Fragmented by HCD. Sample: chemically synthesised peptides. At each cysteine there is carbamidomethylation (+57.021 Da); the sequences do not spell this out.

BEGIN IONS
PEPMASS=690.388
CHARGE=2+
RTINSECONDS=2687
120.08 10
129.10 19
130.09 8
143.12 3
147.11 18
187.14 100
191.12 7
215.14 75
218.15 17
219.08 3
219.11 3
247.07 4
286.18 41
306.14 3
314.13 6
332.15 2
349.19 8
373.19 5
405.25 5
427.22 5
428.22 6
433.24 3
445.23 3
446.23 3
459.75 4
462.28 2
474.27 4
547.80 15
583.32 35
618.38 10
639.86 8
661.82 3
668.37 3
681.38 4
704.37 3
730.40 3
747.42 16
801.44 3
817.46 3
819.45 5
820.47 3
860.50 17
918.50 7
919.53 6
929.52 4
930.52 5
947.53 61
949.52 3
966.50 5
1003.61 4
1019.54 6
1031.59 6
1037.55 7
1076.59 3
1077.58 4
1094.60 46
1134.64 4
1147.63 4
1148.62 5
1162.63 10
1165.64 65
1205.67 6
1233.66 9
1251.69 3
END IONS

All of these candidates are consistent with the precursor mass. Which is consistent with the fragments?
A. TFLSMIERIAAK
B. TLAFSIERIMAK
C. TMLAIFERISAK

B, i.e. TLAFSIERIMAK. The counts of b and y ions that match are 5 for A, 22 for B and 5 for C.

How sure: 0.99
Labelled peaks:
* 120.08 = immonium F
* 129.10 = y1-18
* 130.09 = y1-17
* 147.11 = y1
* 187.14 = a2
* 191.12 = internal AF-28
* 215.14 = b2
* 218.15 = y2
* 219.11 = internal AF
* 286.18 = b3
* 306.14 = internal AFS
* 349.19 = y3
* 405.25 = a4
* 433.24 = b4
* 459.75 = b8^2
* 462.28 = y4
* 474.27 = y8^2
* 547.80 = y9^2
* 583.32 = y10^2
* 618.38 = y5
* 639.86 = y11^2
* 681.38 = prec-18^2
* 730.40 = y6-17
* 747.42 = y6
* 860.50 = y7
* 918.50 = b8
* 929.52 = y8-18
* 947.53 = y8
* 1031.59 = b9
* 1076.59 = y9-18
* 1077.58 = y9-17
* 1094.60 = y9
* 1134.64 = a10
* 1147.63 = y10-18
* 1148.62 = y10-17
* 1162.63 = b10
* 1165.64 = y10
* 1205.67 = a11
* 1233.66 = b11